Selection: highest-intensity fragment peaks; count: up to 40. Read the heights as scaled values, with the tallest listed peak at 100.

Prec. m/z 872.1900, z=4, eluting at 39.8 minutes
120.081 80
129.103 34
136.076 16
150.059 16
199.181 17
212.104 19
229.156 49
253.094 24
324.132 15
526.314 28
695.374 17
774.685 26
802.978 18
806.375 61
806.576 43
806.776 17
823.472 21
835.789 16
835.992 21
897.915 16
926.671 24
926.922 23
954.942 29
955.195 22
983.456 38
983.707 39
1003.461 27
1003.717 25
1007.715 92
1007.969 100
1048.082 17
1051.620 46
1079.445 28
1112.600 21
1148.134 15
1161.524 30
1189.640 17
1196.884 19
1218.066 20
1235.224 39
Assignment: DHAGVGTYYDPYDAHRIFDQIPEGALNIKPI (possible, 60%)
Neutral mass: 3484.731 Da
Ion assignments:
120.08,Imm-F
136.08,Imm-Y
229.16,y2
253.09,b2
324.13,b3
526.31,y10++
774.69,b20+++
1051.62,y10
1079.45,b10
1161.52,b20++
1218.07,b21++

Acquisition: The sample comes from Desulfofundulus sp. TPOSR. Conditions of this sample: strain: TPOSR (DSM 110707); genome: GCF_011393055.1; material: cells; treatment: methanol (20 mM) as electron donor; time: mid-exponential phase. The peptides come from proteins digested with trypsin. Precursors were fragmented using HCD; instrument: Orbitrap Exploris 480.